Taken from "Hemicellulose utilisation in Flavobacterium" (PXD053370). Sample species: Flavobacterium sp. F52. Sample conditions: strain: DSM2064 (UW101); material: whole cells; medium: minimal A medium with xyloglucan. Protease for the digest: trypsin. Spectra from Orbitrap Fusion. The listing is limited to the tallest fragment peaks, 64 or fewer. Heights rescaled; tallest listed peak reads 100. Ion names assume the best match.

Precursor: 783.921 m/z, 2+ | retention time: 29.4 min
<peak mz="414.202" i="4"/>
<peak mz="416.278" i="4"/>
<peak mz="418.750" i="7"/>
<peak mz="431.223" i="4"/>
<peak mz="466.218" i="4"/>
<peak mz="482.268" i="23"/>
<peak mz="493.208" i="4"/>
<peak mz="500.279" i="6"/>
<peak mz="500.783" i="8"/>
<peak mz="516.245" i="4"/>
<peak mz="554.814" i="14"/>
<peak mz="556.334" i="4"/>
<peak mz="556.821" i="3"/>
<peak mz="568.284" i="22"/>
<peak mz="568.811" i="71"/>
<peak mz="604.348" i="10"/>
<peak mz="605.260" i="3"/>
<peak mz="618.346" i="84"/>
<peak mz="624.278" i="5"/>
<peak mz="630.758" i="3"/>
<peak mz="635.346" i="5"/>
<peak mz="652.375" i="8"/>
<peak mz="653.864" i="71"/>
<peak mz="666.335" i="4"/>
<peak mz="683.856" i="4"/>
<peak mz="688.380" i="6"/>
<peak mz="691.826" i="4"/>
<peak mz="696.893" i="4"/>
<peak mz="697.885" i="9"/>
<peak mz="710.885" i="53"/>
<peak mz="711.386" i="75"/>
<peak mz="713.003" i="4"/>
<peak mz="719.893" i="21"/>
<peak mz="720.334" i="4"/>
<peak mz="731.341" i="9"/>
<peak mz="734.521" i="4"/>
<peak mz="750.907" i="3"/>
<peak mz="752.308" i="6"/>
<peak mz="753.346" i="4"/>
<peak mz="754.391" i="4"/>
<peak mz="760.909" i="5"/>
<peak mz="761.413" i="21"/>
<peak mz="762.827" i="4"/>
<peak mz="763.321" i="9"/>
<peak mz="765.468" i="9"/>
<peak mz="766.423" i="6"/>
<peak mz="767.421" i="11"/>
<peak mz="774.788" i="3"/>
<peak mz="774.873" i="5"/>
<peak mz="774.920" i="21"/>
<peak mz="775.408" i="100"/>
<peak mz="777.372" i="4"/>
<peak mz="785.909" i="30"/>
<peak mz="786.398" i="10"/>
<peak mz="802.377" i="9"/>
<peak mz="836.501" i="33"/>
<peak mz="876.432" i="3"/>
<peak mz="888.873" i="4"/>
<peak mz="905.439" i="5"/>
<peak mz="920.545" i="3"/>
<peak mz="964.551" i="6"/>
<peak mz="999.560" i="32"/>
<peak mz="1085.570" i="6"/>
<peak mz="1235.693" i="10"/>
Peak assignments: {"y4": 431.223, "y5 +H": 568.284, "y6 +Y": 731.341, "y7 +A": 802.377, "y10 +GLI": 1085.570, "b4": 482.268, "b6 +GL": 652.375, "b7 +I": 765.468, "b8 +A": 836.501, "b8^2+": 418.750, "b9 +Y": 999.560, "b9^2+": 500.279, "b10^2+ +H": 568.811, "b11 +V": 1235.693, "b11^2+": 618.346, "b12^2+ +A": 653.864, "b13^2+ +N": 710.885, "y4-NH3": 414.202, "b6-NH3": 635.346, "parent-H2O^2+": 774.920, "parent-NH3^2+": 775.408, "b9^2+ iso1": 500.783, "b13^2+ iso1": 711.386}
Proposed sequence: RPIDGLIAYHVANQ
Confidence: secure, 98%
Elemental formula: C70H111N21O20 | Calculated monoisotopic mass: 1565.8314 Da | Intensity explained: 72% | Bond coverage: 9 of 13 | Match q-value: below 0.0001 | Protein match: BadF-type ATPase (BB050_03001, A0A1G5HCK7) | Order taken from the database: R1-D4, G5-L6